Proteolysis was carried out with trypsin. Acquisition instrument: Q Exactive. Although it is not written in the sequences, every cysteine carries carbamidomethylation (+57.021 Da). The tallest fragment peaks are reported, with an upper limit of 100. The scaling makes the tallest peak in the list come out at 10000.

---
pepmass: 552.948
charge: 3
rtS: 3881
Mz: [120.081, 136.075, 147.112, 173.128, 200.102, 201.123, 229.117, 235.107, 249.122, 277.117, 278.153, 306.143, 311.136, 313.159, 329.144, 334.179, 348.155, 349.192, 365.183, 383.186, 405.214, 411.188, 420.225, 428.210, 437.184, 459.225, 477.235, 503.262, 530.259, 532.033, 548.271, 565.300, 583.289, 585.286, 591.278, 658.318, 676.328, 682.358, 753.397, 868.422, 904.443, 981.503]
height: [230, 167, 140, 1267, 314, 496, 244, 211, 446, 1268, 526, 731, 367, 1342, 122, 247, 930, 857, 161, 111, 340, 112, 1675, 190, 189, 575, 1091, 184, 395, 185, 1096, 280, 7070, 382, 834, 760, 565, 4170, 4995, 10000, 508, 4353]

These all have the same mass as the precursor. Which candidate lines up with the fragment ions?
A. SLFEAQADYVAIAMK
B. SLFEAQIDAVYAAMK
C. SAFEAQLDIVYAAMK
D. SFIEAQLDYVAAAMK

B
Matches among the b and y ions: 8 for A, 14 for B, 7 for C and 12 for D.

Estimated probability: 99%
Fragment assignments: y8 = 868.422 | y5 = 583.289 | y7 = 753.397 | y9 = 981.503 | y6 = 682.358 | y4 = 420.225 | FE internal = 277.117 | a2 = 173.128 | b5 = 548.271 | b4 = 477.235 | FEA internal = 348.155 | y3 = 349.192 | b6-H2O = 658.318 | YAA internal = 306.143 | b4-H2O = 459.225 | b6 = 676.328 | y2 = 278.153 | b8 = 904.443 | b2 = 201.123 | FE-CO internal = 249.122 | b5-H2O = 530.259 | EAQ-H2O internal = 311.136 | AVYA internal = 405.214 | AQ internal = 200.102 | ID internal = 229.117 | Imm-F = 120.081 | YA internal = 235.107 | AQID internal = 428.210 | YAAM internal = 437.184 | Imm-Y = 136.075 | y1 = 147.112 | EAQ internal = 329.144